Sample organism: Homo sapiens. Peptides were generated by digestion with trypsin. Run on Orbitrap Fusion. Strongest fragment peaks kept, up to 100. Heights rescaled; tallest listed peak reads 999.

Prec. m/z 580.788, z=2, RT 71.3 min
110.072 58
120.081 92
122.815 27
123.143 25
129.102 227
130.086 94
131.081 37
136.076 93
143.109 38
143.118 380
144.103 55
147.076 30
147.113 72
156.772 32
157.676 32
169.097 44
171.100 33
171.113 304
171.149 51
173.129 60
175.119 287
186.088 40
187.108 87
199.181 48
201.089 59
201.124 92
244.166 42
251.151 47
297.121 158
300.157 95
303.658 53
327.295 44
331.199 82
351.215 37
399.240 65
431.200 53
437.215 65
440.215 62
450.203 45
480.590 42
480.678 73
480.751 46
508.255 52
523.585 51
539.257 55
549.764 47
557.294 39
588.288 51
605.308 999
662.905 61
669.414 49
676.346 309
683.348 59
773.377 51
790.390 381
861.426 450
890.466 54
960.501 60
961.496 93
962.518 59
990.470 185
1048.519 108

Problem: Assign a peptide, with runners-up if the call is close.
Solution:
- GLEANAPAFDR 0.99

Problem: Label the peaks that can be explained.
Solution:
120.081 → F immonium
143.118 → a2
169.097 → internal AP
171.113 → b2
175.119 → y1
186.088 → internal AN
201.089 → internal EA
300.157 → b3
437.215 → y3
508.255 → y4
605.308 → y5
676.346 → y6
790.390 → y7
861.426 → y8
990.470 → y9